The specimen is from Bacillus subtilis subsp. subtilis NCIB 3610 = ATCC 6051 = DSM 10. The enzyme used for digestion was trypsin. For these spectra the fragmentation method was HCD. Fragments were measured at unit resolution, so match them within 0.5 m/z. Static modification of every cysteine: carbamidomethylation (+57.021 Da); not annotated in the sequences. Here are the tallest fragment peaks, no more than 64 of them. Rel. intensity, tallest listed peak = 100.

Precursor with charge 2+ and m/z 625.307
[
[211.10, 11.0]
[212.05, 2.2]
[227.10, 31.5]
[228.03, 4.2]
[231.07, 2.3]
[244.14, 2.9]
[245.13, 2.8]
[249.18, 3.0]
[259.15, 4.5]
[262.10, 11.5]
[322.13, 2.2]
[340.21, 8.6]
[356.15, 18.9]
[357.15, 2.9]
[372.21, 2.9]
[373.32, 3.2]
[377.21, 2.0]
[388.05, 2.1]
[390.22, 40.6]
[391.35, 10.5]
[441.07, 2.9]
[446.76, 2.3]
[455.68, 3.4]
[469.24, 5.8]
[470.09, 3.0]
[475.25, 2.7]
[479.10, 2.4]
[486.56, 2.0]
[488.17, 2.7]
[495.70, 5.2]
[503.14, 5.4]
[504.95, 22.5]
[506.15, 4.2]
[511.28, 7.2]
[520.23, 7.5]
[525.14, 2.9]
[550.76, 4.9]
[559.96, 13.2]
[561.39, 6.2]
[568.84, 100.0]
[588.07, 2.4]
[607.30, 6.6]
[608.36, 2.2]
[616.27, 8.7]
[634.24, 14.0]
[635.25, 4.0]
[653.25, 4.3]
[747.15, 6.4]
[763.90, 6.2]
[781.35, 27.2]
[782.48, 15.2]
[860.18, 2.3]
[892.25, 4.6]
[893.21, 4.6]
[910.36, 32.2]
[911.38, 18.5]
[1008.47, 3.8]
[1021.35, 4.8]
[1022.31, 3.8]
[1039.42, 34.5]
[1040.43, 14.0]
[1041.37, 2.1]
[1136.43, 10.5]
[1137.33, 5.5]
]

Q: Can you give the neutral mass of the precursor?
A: Multiplying (m/z − 1.00728) by 2 gives a neutral mass of 1248.599 Da.

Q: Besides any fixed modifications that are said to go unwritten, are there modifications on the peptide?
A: No, none to report.

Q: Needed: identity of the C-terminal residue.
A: Lysine, written K.

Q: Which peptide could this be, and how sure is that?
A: LPEEFEDSRK 0.99

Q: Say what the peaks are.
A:
b2: 211.10
b3-H2O: 322.13
b3: 340.21
y3-H2O: 372.21
y3: 390.22
y3+i: 391.35
y7^2: 455.68
b4: 469.24
y4-NH3: 488.17
y8^2: 520.23
y9-H2O^2: 559.96
y9^2: 568.84
y5: 634.24
y5+i: 635.25
y6: 781.35
y6+i: 782.48
y7: 910.36
y7+i: 911.38
y8-H2O: 1021.35
y8: 1039.42
y8+i: 1040.43
y9: 1136.43
y9+i: 1137.33